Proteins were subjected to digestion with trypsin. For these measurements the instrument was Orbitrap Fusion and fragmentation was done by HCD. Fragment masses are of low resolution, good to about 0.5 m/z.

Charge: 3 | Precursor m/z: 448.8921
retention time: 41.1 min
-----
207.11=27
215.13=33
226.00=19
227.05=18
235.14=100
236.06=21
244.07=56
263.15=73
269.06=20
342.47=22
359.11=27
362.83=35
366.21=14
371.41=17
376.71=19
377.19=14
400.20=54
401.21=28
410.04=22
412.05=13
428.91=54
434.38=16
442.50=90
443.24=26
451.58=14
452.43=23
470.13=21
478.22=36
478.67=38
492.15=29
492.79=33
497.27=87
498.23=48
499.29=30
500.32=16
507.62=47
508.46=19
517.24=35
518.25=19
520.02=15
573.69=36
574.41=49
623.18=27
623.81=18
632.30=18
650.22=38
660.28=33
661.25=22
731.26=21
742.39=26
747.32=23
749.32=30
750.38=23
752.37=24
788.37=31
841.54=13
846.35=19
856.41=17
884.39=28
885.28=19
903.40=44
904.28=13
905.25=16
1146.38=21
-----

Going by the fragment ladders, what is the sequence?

The precursor ion (m/z 448.8921, charge 3+) has a neutral mass of 1343.654 Da.

Starting from water plus a proton (19.018), the y series reads from the C-terminus:
y2 263.15: +244.13 = a gap that could be D + E, or F + P, or L/I + M, or M(+15.99) + P
y3 400.20: +137.05 = H
y4 497.27: +97.07 = P
y5 660.28: +163.01 = Y
y6 788.37: +128.09 = K/Q
y7 903.40: +115.03 = D
y9 1146.38: +242.98 = a gap that could be D + K/Q, or E + N, or G + W, or R + S
Gap from the last y ion to MH+: 198.28 = a gap that could be P + T, or V + V

Reading, N- to C-terminus: [gap 198.28][gap 242.98]D(K/Q)YPH[gap 244.13] (unresolved stretches are given as masses).

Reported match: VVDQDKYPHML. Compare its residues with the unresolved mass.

The gap of 198.28 is VV, calculated 198.137.
The gap of 242.98 is DQ, calculated 243.086.
The gap of 244.13 is ML, calculated 244.125.
Total: 1343.654 Da calculated, 1343.654 Da from the precursor.

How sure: 0.99
Fragment assignments:
y2: 263.15
y3: 400.20
y7 2+: 452.43
y4: 497.27
y9 2+: 573.69
y10 2+: 623.18
y5: 660.28
y6: 788.37
y7: 903.40
y7 isotope: 904.28
y9: 1146.38